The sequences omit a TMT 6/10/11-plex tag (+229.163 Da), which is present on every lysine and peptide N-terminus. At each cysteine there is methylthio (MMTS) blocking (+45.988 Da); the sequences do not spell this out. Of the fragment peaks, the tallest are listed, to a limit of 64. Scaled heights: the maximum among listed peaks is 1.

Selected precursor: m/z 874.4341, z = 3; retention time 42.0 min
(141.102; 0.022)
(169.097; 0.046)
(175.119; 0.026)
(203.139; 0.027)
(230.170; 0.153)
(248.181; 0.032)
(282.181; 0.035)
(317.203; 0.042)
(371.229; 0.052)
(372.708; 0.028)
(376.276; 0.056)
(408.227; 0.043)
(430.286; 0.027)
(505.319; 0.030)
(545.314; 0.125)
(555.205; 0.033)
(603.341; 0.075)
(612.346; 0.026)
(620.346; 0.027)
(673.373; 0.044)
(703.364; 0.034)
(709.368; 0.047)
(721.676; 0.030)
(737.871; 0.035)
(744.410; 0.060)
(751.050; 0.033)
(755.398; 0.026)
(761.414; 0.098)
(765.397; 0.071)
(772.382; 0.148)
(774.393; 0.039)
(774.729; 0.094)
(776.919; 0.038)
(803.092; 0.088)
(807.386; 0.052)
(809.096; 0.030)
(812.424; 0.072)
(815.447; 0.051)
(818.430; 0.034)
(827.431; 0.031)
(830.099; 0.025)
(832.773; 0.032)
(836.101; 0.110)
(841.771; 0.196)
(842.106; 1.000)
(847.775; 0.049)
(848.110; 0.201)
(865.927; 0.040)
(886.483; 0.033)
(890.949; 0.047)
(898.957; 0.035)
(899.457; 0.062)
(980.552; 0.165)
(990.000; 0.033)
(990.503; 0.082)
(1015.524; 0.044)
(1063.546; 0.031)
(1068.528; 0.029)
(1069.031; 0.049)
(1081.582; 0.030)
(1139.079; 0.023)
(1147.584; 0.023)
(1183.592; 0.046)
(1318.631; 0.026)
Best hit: SLDGAAAAESTDRS[Phospho]PRPTSAPAIA (0.99)
Modifications: phosphorylation on S14 | Calculated mass: 2620.2697 Da | Cleavages seen: 13 of 23 | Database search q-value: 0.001 | Protein's organism: Mus musculus | Peptide ends: one end was not made by the enzyme | Order taken from the database: G4-A5, S10-D12, P15-A20, P21-A22, I23-A24
Ions assigned: p-H3PO4+++ (841.77), y10 (980.55), cleaved tag (230.17), b14-H3PO4++ (772.38), b3 (545.31), y12-H3PO4++ (603.34), b16-H3PO4++ M+1 (899.46), b6 (744.41), y4 (371.23), b7 (815.45), b5 (673.37), b9 (1015.52), b1 (317.20), b13++ (737.87), int PAI (282.18), b16-H3PO4++ (898.96), y21-H3PO4++ (990.00), b8 (886.48), b2 (430.29), y2 (203.14), b12 (1318.63)

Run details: Sampled organism(s): Mus musculus. Sample conditions: strain: C57BL/6J; material: quadriceps muscle; extract: TiO2 phosphopeptide enrichment (acetyl-lysine flow-through); sex: male; mixed groups: young, aged, aged + Corylin, pooled reference. Digestion was done with trypsin. Data acquired on Orbitrap Fusion Lumos.